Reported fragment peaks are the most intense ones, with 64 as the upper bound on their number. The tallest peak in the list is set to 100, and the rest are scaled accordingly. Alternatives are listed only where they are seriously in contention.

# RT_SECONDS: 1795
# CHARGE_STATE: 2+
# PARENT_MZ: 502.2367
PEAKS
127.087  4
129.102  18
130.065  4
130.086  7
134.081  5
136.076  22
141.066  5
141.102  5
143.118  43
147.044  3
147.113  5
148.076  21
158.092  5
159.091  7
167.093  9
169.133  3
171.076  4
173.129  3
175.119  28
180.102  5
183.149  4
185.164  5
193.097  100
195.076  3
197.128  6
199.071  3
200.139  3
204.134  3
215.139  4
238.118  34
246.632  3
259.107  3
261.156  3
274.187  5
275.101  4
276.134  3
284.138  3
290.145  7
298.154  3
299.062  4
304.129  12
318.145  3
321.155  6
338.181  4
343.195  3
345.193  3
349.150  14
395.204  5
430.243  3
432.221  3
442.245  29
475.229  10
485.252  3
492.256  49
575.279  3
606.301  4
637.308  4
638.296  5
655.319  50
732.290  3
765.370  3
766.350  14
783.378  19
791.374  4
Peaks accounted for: y1 +R 175.119, y2 +Y 338.181, y3 +G 395.204, y4 +P 492.256, y4++ 246.632, y5 +Y 655.319, y6 +Q 783.378, b3 +GYQ 349.150, y1-NH3 158.092, y4-NH3 475.229, y4-NH3++ 238.118, y5-NH3 638.296, y6-NH3 766.350, a2 193.097, a3 321.155, internal YPG 318.145, immonium Y 136.076
Interpretation: GYQYPGYR (prob. 99%)
Elemental formula: C47H62N12O13 | Monoisotopic mass: 1002.4559 Da | Mass error: +2.9 ppm | Bond coverage: 6 of 7 | Precursor neutral mass: 1002.459 Da | Cleavage: one end was not made by the enzyme | Residues whose order the peaks leave open: G1-Y2

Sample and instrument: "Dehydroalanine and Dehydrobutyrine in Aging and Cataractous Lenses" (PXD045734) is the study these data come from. Species sampled: Homo sapiens. Experimental condition: material: lens fiber cells; extract: urea-insoluble fraction; lens region: outer nucleus. Digest: trypsin. These are HCD spectra acquired on Q Exactive.